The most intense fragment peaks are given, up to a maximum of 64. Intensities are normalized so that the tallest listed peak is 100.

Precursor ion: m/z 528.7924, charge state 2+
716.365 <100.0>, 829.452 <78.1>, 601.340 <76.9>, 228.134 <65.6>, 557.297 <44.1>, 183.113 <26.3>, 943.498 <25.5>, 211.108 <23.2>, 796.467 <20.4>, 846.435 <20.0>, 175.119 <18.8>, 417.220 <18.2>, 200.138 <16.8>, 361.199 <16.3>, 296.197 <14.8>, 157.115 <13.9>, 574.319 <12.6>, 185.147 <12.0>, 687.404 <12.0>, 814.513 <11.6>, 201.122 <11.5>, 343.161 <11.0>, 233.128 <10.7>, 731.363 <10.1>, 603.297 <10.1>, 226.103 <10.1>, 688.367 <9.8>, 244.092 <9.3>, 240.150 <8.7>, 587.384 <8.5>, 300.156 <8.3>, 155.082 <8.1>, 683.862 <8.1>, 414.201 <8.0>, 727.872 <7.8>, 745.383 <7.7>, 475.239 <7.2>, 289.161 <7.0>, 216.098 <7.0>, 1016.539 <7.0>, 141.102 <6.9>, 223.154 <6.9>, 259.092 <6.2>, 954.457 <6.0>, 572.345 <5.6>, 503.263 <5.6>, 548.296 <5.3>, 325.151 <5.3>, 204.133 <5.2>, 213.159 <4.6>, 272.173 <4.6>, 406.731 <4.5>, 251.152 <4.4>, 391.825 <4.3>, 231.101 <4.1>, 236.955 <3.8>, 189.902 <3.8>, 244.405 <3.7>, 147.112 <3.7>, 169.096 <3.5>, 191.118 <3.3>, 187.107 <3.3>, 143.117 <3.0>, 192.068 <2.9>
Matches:
1. LNIDALQNR | 0.99
Chemical formula: C44H77N15O15; Intensity explained: 50%; Cleavages seen: 7 of 8; Neutral mass: 1055.570 Da; Residues the ladder does not order: A5-L6
Ions assigned: y1 = 175.119 | a2 = 200.138 | b2-17 = 211.108 | b2 = 228.134 | y2 = 289.161 | int. IDA = 300.156 | int. NID = 343.161 | int. NIDA = 414.201 | y3 = 417.220 | y5 = 601.340 | y6 = 716.365 | y7 = 829.452 | y8 = 943.498

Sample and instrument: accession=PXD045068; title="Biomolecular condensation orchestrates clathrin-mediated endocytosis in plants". The sample under study is from Arabidopsis thaliana. The sample: strain: PSB-D; material: cell suspension culture. Protein digestion was performed with trypsin. Mass spectrometer: Q Exactive.